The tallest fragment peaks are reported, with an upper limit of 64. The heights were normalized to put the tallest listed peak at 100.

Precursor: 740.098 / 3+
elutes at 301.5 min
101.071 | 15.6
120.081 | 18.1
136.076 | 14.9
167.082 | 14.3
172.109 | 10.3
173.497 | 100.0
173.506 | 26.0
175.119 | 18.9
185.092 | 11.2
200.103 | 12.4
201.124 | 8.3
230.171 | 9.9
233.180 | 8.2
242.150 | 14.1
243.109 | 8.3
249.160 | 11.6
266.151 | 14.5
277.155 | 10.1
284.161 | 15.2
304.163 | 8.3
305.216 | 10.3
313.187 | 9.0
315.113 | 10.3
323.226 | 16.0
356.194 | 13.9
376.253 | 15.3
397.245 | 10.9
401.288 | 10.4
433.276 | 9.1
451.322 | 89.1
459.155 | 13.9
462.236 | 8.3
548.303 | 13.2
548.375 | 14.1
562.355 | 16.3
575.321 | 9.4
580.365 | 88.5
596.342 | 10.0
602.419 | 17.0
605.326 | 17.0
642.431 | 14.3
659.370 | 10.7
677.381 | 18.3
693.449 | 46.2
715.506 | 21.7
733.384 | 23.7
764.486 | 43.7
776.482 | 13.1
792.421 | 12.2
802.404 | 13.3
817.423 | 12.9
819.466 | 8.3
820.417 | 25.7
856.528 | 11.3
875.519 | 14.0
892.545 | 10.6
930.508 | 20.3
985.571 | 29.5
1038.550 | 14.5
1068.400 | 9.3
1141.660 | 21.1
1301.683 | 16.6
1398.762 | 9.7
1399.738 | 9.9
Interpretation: LYQGINQLPSVIQALEK[TMTpro]
Conf.: confident
Chemical formula: C95[13C]7H169N23[15N]2O29 | Calculated monoisotopic mass: 2217.2694 Da | Explained intensity: 42% | Cleavages seen: 10 of 16 | Source protein: DNA mismatch repair protein Msh2 (Msh2, P43247) | Protein positions: 407-423 | Protein's organism: Mus musculus
Peaks accounted for: 101.07 -> Q immonium, 136.08 -> Y immonium, 249.16 -> a(2), 266.15 -> int. PSV-H2O, 277.16 -> b(2), 284.16 -> int. PSV, 305.22 -> whole tag, 313.19 -> int. IQA, 356.19 -> int. INQ, 397.25 -> int. LPSV, 451.32 -> y(1), 462.24 -> b(4), 562.36 -> y(2)-H2O, 575.32 -> b(5), 580.37 -> y(2), 596.34 -> int. PSVIQA, 693.45 -> y(3), 764.49 -> y(4), 817.42 -> b(7), 875.52 -> y(5)-NH3, 892.55 -> y(5), 930.51 -> b(8)

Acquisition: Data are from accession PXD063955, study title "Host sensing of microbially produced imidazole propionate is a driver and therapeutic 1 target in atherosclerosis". Species sampled: Mus musculus. Enzymatic digestion was performed using trypsin. Instrument: Orbitrap Fusion (fragmentation by HCD).